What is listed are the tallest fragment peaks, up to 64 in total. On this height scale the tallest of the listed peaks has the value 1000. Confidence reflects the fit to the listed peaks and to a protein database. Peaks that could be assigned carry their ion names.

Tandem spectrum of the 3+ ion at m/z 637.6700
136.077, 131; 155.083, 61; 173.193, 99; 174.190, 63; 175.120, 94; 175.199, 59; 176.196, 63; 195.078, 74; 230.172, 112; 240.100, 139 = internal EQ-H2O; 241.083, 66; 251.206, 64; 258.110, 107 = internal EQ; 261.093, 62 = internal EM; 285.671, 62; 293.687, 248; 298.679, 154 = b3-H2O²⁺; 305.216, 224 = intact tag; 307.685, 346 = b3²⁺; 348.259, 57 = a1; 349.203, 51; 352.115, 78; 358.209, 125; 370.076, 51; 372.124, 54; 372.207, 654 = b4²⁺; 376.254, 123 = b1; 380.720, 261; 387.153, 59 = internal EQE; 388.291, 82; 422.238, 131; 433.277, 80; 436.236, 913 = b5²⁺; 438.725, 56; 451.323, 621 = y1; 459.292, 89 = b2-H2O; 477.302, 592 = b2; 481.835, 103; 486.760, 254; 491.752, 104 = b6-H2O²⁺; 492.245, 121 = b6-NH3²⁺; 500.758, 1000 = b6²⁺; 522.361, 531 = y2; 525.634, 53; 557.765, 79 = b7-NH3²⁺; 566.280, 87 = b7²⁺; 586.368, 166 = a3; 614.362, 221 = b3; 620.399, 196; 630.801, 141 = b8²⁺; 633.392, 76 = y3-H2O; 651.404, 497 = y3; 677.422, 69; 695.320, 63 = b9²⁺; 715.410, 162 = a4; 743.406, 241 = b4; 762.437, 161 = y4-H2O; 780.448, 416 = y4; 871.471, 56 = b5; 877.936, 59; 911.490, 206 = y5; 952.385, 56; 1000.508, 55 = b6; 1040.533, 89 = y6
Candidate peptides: {"[+304.2071]-ATHEQEMEEAK[+304.2071]": "99%"}
Mods: a TMTpro tag on the N-terminus and a TMTpro tag on K11 | Chemical formula: C68[13C]14H133N17[15N]4O28S | Precursor error: +9.5 ppm | Intensity explained: 74% | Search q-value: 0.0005 | Source protein: Ecto-NOX disulfide-thiol exchanger 1 (Enox1, Q8BHR2) | Position in protein: 322-332 | Order not shown by the fragments: none

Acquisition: Taxonomy: Mus musculus. Sample conditions: run type: fraction series; material: hippocampus; fraction: 20. The digestion used trypsin. The spectra come from Orbitrap Exploris 480, and fragmentation was by HCD.